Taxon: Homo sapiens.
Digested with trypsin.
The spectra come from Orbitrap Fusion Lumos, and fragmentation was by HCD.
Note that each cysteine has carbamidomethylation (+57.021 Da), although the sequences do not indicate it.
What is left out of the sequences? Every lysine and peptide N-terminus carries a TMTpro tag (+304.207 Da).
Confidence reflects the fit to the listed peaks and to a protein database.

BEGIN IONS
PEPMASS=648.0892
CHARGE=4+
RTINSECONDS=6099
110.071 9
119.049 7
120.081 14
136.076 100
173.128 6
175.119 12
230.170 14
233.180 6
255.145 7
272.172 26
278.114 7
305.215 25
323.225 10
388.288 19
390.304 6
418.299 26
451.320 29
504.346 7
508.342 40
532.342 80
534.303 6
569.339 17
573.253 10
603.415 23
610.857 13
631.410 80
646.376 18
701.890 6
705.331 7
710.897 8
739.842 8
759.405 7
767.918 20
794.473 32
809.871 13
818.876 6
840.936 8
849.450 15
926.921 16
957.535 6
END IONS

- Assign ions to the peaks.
  y1 +R: 175.119
y2 +P: 272.172
y4 +YV: 534.303
y7++ +GNK: 569.339
b1 +I: 418.299
b2 +N: 532.342
b3 +V: 631.410
b4 +Y: 794.473
b5 +Y: 957.535
y2-NH3: 255.145
y8-H3PO4++: 610.857
y9-H3PO4++: 646.376
y10-H3PO4++: 710.897
y11-H3PO4++: 767.918
y12-H3PO4++: 849.450
a1: 390.304
a2: 504.346
a3: 603.415
internal-YN: 278.114
immonium Y: 136.076
intact tag: 305.215

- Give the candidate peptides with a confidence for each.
    INVYYNEAT[+79.9663]GNKYVPR	secure, 99%

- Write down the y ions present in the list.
  y1, y2, y4 and y7.